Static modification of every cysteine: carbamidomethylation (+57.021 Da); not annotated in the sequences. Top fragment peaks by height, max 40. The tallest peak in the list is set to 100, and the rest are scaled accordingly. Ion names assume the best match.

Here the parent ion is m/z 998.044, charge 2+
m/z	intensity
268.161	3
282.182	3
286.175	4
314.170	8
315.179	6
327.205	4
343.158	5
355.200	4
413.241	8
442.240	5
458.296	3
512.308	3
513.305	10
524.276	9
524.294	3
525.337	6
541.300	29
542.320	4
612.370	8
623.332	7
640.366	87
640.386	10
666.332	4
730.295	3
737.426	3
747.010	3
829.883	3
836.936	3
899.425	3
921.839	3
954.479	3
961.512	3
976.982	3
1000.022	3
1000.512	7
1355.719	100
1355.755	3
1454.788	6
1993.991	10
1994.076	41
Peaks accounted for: y_13+ (1355.719), b_6+ (640.366), b_5+ (541.300), a_5+ (513.305), b_5-NH3+ (524.276), a_6+ (612.370), VDV internal (314.170), VDVV internal (413.241), b_6-NH3+ (623.332), y_14+ (1454.788), QVD internal (343.158), b_3+ (327.205), b_7+ (737.426), y_4+ (458.296)
Rank 1: VQVDVVPPPGFSSDLPTLK, 0.90
Modified residues: none; Elemental formula: C92H147N21O28; Intensity explained: 67%; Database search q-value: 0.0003; Protein: Uncharacterized protein (CCNA_01026, A0A0H3C6A8); Position in protein: 65-83; Protein's organism: Caulobacter vibrioides

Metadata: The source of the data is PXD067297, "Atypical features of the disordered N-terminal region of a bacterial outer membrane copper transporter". The sample comes from Caulobacter vibrioides NA1000. The sample: strain: NA1000; medium: PYE. The protein sample was treated with trypsin for digestion. Measured on timsTOF Pro.